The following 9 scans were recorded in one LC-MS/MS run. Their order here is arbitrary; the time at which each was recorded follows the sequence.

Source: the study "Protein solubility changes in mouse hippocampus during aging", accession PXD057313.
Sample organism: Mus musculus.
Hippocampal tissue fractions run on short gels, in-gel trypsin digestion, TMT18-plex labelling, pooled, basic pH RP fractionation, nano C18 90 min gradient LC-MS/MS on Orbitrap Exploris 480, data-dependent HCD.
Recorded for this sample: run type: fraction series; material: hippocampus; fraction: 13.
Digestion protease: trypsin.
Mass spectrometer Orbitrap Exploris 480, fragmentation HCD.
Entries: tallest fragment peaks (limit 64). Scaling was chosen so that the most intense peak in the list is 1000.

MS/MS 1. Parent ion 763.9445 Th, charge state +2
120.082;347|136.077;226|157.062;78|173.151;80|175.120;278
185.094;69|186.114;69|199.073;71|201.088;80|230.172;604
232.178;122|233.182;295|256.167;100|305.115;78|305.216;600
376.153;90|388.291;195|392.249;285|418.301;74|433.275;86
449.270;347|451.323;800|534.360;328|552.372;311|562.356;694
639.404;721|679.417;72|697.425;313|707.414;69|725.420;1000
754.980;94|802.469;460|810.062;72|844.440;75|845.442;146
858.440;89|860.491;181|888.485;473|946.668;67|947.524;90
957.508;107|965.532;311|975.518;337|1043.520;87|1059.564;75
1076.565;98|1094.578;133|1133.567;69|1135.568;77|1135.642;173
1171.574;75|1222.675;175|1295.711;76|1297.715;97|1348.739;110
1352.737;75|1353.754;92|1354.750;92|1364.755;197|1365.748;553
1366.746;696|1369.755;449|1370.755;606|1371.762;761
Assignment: (tmtpro)-SGLYYSTK(tmtpro) [firm, 99%]
Peak assignments:
451.323,y1+
552.372,y2+
639.404,y3+
802.469,y4+
965.532,y5+
1135.642,y7+
392.249,b1+
449.270,b2+
562.356,b3+
725.420,b4+
888.485,b5+
975.518,b6+
1076.565,b7+
947.524,y5-H2O+
707.414,b4-H2O+
957.508,b6-H2O+
534.360,a3+
697.425,a4+
860.491,a5+
136.077,imm(Y)
305.216,tag ion
Retention time: 85.5 min

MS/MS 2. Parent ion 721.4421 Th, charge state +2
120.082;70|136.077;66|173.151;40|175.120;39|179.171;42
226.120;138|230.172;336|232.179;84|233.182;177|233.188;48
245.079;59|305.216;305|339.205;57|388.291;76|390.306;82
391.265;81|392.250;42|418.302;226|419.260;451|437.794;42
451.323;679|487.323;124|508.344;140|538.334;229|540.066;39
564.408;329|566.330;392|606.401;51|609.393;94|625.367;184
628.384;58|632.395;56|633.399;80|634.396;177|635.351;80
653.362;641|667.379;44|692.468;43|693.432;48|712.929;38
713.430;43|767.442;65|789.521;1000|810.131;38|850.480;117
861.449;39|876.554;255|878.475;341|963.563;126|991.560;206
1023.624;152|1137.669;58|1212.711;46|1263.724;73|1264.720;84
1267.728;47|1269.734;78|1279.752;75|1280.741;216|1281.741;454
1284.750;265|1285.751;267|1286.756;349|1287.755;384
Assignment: (tmtpro)-NFSPQIK(tmtpro) [firm, 99%]
Peak assignments:
451.323,y1+
564.408,y2+
692.468,y3+
789.521,y4+
876.554,y5+
1023.624,y6+
419.260,b1+
566.330,b2+
653.362,b3+
878.475,b5+
991.560,b6+
635.351,b3-H2O+
861.449,b5-NH3+
391.265,a1+
538.334,a2+
625.367,a3+
850.480,a5+
963.563,a6+
712.929,precursor-NH3++
226.120,internal-PQ
339.205,internal-PQI
120.082,imm(F)
305.216,tag ion
713.430,precursor-NH3++ M+1
Retention time: 88.0 min

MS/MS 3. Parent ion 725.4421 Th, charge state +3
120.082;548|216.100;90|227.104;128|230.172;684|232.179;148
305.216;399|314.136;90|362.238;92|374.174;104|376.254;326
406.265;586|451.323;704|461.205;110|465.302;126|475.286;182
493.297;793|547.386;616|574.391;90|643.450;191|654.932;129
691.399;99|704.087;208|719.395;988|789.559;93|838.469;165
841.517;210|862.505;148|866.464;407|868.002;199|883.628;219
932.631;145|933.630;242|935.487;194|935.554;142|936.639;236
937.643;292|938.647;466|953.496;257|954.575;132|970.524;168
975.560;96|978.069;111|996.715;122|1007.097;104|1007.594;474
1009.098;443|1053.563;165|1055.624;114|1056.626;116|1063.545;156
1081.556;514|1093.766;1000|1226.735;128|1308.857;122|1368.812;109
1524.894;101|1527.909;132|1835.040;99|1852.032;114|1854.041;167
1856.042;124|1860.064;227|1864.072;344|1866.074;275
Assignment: (tmtpro)-TSPEFSQPLK(tmtpro)K(tmtpro) [firm, 99%]
Peak assignments:
451.323,y1+
883.628,y2+
996.715,y3+
1093.766,y4+
547.386,y4++
1308.857,y6+
654.932,y6++
841.517,y9++
406.265,b1+
493.297,b2+
719.395,b4+
866.464,b5+
953.496,b6+
1081.556,b7+
862.505,b10++
475.286,b2-H2O+
935.487,b6-H2O+
1063.545,b7-H2O+
465.302,a2+
691.399,a4+
838.469,a5+
1053.563,a7+
216.100,internal-SQ
227.104,internal-PE
314.136,internal-SPE
374.174,internal-PEF
461.205,internal-SPEF
643.450,internal-PLK(tmtpro)
120.082,imm(F)
305.216,tag ion
Retention time: 87.7 min

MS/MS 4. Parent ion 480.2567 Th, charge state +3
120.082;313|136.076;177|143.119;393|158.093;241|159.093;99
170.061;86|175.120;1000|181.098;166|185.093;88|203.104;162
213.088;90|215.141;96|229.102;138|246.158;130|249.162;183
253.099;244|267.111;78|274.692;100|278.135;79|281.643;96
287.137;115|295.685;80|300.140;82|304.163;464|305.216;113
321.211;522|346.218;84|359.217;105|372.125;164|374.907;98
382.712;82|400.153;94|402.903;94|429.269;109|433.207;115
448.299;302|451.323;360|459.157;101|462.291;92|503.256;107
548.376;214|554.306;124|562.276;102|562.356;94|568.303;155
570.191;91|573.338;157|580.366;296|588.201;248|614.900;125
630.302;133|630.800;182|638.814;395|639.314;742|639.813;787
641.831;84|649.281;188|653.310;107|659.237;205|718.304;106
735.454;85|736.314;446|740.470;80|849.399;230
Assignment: (tmtpro)-ERISSEEER [firm, 99%]
Peak assignments:
175.120,y1+
304.163,y2+
433.207,y3+
649.281,y5+
736.314,y6+
849.399,y7+
503.256,y8++
295.685,b2++
568.303,b7++
158.093,y1-NH3+
287.137,y2-NH3+
718.304,y6-H2O+
573.338,b2-NH3+
305.216,tag ion
Retention time: 14.3 min

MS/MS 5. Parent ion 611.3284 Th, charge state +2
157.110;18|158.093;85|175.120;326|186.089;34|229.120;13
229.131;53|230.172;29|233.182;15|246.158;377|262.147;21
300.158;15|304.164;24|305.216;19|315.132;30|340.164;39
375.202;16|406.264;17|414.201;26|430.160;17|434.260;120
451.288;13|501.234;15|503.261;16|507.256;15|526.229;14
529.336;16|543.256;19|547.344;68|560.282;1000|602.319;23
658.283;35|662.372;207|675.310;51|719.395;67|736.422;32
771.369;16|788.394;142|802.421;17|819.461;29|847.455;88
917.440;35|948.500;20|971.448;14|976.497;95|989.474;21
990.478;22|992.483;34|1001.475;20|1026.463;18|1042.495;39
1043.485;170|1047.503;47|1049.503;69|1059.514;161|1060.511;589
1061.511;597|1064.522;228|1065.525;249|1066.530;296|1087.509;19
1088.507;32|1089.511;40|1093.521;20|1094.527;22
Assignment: (tmtpro)-ELDGQEAR [firm, 99%]
Peak assignments:
175.120,y1+
246.158,y2+
375.202,y3+
503.261,y4+
560.282,y5+
675.310,y6+
788.394,y7+
434.260,b1+
547.344,b2+
662.372,b3+
719.395,b4+
847.455,b5+
976.497,b6+
157.110,y1-H2O+
158.093,y1-NH3+
229.131,y2-NH3+
543.256,y5-NH3+
658.283,y6-NH3+
771.369,y7-NH3+
529.336,b2-H2O+
406.264,a1+
819.461,a5+
948.500,a6+
602.319,precursor-H2O++
186.089,internal-GQ
229.120,internal-LD
315.132,internal-GQE
414.201,internal-LDGQ
430.160,internal-DGQE
305.216,tag ion
Retention time: 24.4 min

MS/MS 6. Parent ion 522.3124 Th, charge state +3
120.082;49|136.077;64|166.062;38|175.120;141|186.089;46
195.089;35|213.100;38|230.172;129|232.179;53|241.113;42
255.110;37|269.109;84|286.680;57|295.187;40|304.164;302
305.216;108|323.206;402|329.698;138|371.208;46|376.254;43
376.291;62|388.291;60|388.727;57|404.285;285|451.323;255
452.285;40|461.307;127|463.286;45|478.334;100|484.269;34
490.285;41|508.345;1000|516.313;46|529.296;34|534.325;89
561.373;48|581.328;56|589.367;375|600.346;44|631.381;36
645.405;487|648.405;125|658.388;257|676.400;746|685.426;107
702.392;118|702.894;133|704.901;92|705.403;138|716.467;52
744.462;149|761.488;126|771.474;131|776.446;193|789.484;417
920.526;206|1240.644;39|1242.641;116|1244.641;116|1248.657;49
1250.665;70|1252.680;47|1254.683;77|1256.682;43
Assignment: (tmtpro)-VGQSIMHGK(tmtpro) [firm, 99%]
Peak assignments:
451.323,y1+
508.345,y2+
645.405,y3+
323.206,y3++
776.446,y4+
388.727,y4++
581.328,y8++
404.285,b1+
461.307,b2+
589.367,b3+
676.400,b4+
789.484,b5+
920.526,b6+
529.296,b7++
658.388,b4-H2O+
771.474,b5-H2O+
376.291,a1+
561.373,a3+
648.405,a4+
761.488,a5+
516.313,precursor-H2O+++
186.089,internal-GQ
195.089,internal-HG
241.113,internal-MH-CO
269.109,internal-MH
305.216,tag ion
Retention time: 68.8 min

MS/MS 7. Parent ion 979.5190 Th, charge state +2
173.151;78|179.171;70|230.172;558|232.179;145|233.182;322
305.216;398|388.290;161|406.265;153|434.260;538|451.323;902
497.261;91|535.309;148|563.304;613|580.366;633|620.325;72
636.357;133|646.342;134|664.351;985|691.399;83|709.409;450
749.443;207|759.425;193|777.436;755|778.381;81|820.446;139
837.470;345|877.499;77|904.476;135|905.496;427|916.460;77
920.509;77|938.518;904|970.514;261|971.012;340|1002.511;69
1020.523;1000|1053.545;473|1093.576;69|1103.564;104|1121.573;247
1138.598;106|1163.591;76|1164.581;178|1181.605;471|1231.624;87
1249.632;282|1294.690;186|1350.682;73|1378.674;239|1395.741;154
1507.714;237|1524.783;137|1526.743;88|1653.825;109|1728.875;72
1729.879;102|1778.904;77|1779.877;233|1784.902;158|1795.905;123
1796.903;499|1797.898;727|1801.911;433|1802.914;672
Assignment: (tmtpro)-EETIQDTQEEK(tmtpro) [firm, 99%]
Peak assignments:
451.323,y1+
580.366,y2+
709.409,y3+
837.470,y4+
938.518,y5+
1053.545,y6+
1181.605,y7+
1294.690,y8+
1395.741,y9+
1524.783,y10+
434.260,b1+
563.304,b2+
664.351,b3+
777.436,b4+
905.496,b5+
1020.523,b6+
1121.573,b7+
1249.632,b8+
1378.674,b9+
1507.714,b10+
691.399,y3-H2O+
820.446,y4-NH3+
920.509,y5-H2O+
1163.591,y7-H2O+
1164.581,y7-NH3+
646.342,b3-H2O+
759.425,b4-H2O+
1002.511,b6-H2O+
1103.564,b7-H2O+
1231.624,b8-H2O+
406.265,a1+
535.309,a2+
636.357,a3+
749.443,a4+
877.499,a5+
1093.576,a7+
1350.682,a9+
970.514,precursor-H2O++
971.012,precursor-NH3++
305.216,tag ion
Retention time: 75.6 min

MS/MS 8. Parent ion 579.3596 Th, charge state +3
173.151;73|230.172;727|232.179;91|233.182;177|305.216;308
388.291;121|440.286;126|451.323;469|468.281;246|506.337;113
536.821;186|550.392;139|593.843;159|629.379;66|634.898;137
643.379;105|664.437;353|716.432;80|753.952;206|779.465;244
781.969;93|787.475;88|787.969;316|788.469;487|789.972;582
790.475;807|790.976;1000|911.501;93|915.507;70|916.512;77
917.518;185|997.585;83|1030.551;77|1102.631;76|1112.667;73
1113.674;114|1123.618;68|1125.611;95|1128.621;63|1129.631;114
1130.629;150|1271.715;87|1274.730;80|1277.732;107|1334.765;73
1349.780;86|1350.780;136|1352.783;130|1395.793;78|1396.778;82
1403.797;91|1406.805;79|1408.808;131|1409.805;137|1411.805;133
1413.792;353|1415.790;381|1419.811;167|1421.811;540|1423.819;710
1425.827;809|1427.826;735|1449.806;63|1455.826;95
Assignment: (tmtpro)-YGK(tmtpro)DNVK(tmtpro) [good, 95%]
Peak assignments:
451.323,y1+
550.392,y2+
664.437,y3+
779.465,y4+
634.898,y6++
468.281,b1+
536.821,b4++
593.843,b5++
643.379,b6++
440.286,a1+
305.216,tag ion
Retention time: 57.6 min

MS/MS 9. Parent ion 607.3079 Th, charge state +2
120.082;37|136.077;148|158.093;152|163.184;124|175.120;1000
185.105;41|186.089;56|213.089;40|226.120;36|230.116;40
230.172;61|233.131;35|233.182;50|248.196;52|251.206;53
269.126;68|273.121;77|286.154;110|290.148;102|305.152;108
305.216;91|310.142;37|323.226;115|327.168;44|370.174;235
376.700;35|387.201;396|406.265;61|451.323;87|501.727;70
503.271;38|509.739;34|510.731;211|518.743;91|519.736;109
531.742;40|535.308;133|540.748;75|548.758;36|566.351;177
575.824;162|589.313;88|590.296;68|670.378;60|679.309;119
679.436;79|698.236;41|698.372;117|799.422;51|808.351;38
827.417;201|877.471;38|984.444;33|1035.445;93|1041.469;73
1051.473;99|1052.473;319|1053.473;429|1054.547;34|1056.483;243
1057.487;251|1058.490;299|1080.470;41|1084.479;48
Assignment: (tmtpro)-TEYEPDR [firm, 98%]
Peak assignments:
175.120,y1+
290.148,y2+
387.201,y3+
679.309,y5+
808.351,y6+
406.265,b1+
535.308,b2+
698.372,b3+
827.417,b4+
158.093,y1-NH3+
273.121,y2-NH3+
370.174,y3-NH3+
670.378,a3+
799.422,a4+
136.077,imm(Y)
305.216,tag ion
Retention time: 25.1 min